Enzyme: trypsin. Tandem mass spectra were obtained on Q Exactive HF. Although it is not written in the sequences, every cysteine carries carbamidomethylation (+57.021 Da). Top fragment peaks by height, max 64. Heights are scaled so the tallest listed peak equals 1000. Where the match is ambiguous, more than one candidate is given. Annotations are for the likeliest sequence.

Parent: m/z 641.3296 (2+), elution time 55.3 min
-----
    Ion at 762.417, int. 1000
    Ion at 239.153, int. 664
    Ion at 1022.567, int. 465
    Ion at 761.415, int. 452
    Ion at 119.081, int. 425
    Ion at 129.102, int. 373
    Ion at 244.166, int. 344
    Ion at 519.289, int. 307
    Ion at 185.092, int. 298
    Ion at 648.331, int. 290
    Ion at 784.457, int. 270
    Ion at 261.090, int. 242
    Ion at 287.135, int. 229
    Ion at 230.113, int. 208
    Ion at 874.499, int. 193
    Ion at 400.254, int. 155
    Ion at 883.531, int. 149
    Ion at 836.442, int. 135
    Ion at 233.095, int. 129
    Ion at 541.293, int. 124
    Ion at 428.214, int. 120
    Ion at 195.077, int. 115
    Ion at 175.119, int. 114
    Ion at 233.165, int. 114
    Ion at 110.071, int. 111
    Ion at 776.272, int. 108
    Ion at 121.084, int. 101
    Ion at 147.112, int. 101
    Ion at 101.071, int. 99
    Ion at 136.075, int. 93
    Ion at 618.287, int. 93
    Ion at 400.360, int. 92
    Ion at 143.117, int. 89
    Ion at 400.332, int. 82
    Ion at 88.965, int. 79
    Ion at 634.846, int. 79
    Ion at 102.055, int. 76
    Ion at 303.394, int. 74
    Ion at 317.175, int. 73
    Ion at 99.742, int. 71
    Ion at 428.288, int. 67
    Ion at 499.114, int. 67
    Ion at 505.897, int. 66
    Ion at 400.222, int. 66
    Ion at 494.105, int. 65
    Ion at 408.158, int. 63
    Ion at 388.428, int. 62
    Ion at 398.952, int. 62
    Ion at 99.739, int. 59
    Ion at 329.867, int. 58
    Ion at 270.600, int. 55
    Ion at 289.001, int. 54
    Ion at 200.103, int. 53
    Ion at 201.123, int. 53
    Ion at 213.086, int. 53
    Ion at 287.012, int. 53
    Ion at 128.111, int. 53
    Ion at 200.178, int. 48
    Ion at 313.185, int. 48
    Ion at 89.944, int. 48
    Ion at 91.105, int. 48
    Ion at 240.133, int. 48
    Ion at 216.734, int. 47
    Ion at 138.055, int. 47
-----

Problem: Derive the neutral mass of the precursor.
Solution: Neutral mass: 1280.645 Da; formula: (m/z − 1.00728) × 2.

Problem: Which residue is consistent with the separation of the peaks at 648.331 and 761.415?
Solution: Gap: 113.084 | Match: leucine or isoleucine (L/I) | Residue mass: 113.084

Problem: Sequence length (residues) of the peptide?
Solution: It contains 11 residues.

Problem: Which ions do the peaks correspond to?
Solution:
y7	761.42
y5	519.29
y6	648.33
b2	261.09
y8	874.50
a2	233.10
y1	175.12
a1	102.06
b3	408.16

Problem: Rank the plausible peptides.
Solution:
- EMFIIESGTVR (confident)
Probably co-isolated: TQGLVDLQALPK (2+, m/z 641.87): y1 147.11, b2 230.11, y2 244.17, b3 287.14, b4 400.22, y4 428.29, y7 784.46